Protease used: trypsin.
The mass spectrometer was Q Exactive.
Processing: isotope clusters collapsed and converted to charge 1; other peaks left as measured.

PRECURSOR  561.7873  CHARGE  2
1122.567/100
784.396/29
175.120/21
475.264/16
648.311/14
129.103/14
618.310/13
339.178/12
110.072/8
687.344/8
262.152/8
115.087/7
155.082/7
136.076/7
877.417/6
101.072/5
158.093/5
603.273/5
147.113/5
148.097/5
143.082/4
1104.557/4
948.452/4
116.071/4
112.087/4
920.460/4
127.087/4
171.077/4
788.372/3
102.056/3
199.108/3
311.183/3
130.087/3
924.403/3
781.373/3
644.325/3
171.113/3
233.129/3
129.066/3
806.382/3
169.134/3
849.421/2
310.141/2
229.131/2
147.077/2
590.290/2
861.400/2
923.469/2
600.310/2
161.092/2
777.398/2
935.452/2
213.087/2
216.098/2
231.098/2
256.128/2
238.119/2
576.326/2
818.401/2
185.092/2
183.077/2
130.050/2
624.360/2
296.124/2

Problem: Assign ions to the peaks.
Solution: y1 at 175.120 | y5 at 475.264 | y6 at 590.290 | y7 at 687.344 | y8 at 784.396 | b2 at 183.077 | b3 at 339.178 | b6 at 648.311 | b8 at 806.382 | b9 at 877.417 | b10 at 948.452 | y1-17 at 158.093 | y2-17 at 229.131 | y9-17 at 923.469 | b8-18 at 788.372 | a2 at 155.082 | a3 at 311.183 | a9 at 849.421 | a10 at 920.460 | precursor at 1122.567 | int. PPD at 310.141 | immonium Q at 101.072 | immonium R-17 at 112.087

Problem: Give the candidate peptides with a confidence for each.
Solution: (-17.03)-QARPPDASAAR
Confidence: 0.99

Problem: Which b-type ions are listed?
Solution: b2, b3, b6, b8, b9 and b10.